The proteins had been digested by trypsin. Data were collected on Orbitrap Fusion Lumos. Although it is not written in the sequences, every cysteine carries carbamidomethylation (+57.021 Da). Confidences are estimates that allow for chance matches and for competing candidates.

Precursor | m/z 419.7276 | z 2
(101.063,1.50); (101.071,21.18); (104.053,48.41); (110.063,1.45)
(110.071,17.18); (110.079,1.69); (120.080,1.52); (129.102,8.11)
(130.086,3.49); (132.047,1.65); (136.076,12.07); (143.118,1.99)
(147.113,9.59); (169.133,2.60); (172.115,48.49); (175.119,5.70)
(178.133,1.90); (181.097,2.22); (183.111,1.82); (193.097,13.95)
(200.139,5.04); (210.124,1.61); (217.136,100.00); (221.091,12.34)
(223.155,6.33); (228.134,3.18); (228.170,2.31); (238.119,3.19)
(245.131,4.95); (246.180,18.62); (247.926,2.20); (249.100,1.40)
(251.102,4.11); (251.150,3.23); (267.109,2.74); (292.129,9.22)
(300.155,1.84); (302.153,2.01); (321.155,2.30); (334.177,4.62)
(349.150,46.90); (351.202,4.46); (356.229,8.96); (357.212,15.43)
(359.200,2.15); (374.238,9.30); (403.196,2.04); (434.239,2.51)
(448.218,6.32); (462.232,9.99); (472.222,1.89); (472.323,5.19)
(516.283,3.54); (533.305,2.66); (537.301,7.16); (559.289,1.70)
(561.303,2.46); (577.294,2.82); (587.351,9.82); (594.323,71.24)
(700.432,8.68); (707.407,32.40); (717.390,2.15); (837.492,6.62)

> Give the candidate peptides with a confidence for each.
* MLGYQVK (0.99)

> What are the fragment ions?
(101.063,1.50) [unassigned]; (101.071,21.18) [immonium Q]; (104.053,48.41) [immonium M]; (110.063,1.45) [unassigned]
(110.071,17.18) [unassigned]; (110.079,1.69) [unassigned]; (120.080,1.52) [unassigned]; (129.102,8.11) [y1-H2O]
(130.086,3.49) [y1-NH3]; (132.047,1.65) [unassigned]; (136.076,12.07) [immonium Y]; (143.118,1.99) [unassigned]
(147.113,9.59) [y1]; (169.133,2.60) [unassigned]; (172.115,48.49) [unassigned]; (175.119,5.70) [unassigned]
(178.133,1.90) [unassigned]; (181.097,2.22) [unassigned]; (183.111,1.82) [unassigned]; (193.097,13.95) [internal GY-CO]
(200.139,5.04) [internal QV-CO]; (210.124,1.61) [unassigned]; (217.136,100.00) [a2]; (221.091,12.34) [internal GY]
(223.155,6.33) [unassigned]; (228.134,3.18) [internal QV]; (228.170,2.31) [y2-H2O]; (238.119,3.19) [unassigned]
(245.131,4.95) [b2]; (246.180,18.62) [y2]; (247.926,2.20) [unassigned]; (249.100,1.40) [unassigned]
(251.102,4.11) [unassigned]; (251.150,3.23) [unassigned]; (267.109,2.74) [unassigned]; (292.129,9.22) [internal YQ]
(300.155,1.84) [unassigned]; (302.153,2.01) [b3]; (321.155,2.30) [unassigned]; (334.177,4.62) [internal LGY]
(349.150,46.90) [internal GYQ]; (351.202,4.46) [unassigned]; (356.229,8.96) [y3-H2O]; (357.212,15.43) [y3-NH3]
(359.200,2.15) [unassigned]; (374.238,9.30) [y3]; (403.196,2.04) [unassigned]; (434.239,2.51) [unassigned]
(448.218,6.32) [internal GYQV]; (462.232,9.99) [internal LGYQ]; (472.222,1.89) [unassigned]; (472.323,5.19) [unassigned]
(516.283,3.54) [unassigned]; (533.305,2.66) [unassigned]; (537.301,7.16) [y4]; (559.289,1.70) [unassigned]
(561.303,2.46) [unassigned]; (577.294,2.82) [y5-NH3]; (587.351,9.82) [unassigned]; (594.323,71.24) [y5]
(700.432,8.68) [unassigned]; (707.407,32.40) [y6]; (717.390,2.15) [unassigned]; (837.492,6.62) [unassigned]

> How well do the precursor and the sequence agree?
Calc. m/z 419.7282, error -1.4 ppm.

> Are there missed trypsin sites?
Count: 0.